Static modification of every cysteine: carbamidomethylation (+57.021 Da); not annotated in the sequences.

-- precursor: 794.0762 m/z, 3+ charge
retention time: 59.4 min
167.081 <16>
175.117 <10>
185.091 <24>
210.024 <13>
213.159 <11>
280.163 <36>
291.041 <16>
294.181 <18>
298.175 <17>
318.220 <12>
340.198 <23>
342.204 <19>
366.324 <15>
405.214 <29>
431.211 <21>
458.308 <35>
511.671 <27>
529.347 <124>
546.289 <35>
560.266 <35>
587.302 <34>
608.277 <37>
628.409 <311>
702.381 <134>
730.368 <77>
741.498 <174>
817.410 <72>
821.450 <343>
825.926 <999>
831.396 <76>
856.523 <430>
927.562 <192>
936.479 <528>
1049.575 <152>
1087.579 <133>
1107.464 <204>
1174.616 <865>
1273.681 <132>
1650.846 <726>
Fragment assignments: 167.08 = b2-H2O, 185.09 = b2, 280.16 = b3-H2O, 294.18 = y2, 298.18 = b3, 340.20 = internal PNK, 405.21 = y3-NH3, 560.27 = b5, 702.38 = a7, 730.37 = b7, 817.41 = y14-NH3++, 821.45 = y7, 825.93 = y14++, 936.48 = y8, 1049.58 = y9, 1650.85 = y14
Best candidate: PSLFDGIPNKDFLDGTQLQFK (strong, 90%)
Mods: none
Elemental formula: C110H166N26O33
Monoisotopic mass: 2379.2111 Da
Share of listed intensity explained: 52%
Cleavages seen: 8 of 20
Neutral mass: 2379.207 Da
Order not shown by the fragments: P1-S2, F4-D5, G6-I7, P8-F12, G15-Q19, F20-K21

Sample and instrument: The protease used was trypsin. Data were collected on Q Exactive.